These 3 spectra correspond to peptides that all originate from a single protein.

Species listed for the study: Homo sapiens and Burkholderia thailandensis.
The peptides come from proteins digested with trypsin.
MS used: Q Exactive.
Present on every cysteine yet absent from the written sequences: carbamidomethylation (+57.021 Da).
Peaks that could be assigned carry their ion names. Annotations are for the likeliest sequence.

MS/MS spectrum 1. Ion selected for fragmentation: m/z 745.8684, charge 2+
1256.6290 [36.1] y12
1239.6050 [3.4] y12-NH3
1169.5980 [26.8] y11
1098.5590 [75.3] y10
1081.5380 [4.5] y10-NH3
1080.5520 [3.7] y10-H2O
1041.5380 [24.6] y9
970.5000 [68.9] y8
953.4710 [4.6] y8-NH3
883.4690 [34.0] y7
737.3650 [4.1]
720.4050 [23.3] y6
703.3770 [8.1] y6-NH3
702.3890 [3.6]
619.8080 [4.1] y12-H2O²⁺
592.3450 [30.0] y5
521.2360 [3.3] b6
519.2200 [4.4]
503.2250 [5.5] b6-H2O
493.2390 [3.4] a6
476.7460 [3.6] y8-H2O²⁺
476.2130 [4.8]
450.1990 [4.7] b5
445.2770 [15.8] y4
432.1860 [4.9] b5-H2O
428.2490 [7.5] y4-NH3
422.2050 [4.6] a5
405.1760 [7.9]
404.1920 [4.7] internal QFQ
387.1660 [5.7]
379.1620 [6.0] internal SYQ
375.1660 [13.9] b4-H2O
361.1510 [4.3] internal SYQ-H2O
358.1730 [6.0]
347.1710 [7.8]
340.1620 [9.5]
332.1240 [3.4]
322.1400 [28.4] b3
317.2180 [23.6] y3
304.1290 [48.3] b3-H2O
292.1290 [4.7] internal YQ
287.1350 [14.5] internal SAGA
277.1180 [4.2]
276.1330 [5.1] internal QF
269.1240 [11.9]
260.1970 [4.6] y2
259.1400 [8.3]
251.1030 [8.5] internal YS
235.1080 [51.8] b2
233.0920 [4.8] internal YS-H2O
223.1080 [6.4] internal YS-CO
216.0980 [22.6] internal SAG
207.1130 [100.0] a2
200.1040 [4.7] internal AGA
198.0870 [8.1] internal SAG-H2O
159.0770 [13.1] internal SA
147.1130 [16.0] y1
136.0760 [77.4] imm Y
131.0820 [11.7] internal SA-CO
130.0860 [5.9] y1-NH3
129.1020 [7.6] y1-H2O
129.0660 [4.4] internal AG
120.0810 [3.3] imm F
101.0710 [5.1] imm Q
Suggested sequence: AYSAGASYQFQGLK
Assignment confidence: 99%

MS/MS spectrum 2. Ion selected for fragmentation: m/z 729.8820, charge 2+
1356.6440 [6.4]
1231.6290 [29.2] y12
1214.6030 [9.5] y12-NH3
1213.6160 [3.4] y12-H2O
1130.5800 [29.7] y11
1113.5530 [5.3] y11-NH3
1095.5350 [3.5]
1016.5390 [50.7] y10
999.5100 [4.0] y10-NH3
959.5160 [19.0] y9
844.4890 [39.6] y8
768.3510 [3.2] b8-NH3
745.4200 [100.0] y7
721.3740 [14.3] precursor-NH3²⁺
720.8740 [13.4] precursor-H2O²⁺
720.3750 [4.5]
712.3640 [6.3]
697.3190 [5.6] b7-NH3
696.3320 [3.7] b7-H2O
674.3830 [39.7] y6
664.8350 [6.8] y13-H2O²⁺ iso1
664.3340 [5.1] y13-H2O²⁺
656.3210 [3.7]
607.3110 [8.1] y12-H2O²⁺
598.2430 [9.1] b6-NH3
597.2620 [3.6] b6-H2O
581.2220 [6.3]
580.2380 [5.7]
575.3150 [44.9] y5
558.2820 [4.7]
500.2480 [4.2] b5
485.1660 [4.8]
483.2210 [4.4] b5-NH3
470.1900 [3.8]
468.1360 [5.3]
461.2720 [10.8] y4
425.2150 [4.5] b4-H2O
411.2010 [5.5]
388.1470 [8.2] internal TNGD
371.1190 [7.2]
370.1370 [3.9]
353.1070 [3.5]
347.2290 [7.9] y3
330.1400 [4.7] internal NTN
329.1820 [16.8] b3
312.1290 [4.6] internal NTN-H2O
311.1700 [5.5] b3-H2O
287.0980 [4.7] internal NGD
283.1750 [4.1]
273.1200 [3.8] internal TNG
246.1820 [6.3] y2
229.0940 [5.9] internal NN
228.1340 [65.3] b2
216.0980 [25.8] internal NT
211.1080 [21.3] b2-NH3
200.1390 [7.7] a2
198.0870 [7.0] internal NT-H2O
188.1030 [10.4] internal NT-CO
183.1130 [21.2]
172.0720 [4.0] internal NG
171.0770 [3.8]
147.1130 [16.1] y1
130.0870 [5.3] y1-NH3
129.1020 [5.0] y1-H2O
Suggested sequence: LNTNGDVAVNNTVK
Assignment confidence: 99%

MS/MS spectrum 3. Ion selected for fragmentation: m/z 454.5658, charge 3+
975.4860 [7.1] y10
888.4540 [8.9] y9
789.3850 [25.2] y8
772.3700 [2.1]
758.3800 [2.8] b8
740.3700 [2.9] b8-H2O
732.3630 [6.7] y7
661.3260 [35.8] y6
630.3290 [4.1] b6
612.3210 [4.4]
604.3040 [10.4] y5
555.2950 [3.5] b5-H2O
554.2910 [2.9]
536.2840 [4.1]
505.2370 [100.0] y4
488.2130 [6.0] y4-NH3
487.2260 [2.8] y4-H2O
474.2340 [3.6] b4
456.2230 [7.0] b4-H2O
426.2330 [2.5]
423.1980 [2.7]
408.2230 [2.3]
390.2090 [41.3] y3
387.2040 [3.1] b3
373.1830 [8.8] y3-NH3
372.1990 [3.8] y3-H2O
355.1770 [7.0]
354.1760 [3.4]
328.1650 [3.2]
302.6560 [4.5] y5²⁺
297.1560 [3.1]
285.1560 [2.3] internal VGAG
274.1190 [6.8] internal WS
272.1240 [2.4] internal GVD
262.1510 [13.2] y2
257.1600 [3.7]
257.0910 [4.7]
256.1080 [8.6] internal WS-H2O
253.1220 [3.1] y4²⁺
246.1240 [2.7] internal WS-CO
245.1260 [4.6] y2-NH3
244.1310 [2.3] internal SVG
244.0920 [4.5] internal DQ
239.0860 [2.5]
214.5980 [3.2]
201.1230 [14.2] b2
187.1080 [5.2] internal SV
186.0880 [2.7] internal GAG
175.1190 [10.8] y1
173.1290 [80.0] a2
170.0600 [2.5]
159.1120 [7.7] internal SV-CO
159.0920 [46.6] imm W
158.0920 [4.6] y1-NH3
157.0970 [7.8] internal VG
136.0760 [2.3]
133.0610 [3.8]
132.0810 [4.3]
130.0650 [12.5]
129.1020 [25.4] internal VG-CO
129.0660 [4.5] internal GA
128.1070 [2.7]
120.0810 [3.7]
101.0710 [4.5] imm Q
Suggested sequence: SLWSVGAGVDQSR
Assignment confidence: 99%

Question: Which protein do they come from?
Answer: Gram-negative porin family protein (C7S16_4440, A0AAW9CL64, Burkholderia thailandensis).

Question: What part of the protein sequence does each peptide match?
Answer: SLWSVGAGVDQSR (49-61), LNTNGDVAVNNTVK (149-162), AYSAGASYQFQGLK (190-203).

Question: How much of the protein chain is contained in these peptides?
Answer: Coverage 11% (41/374 residues).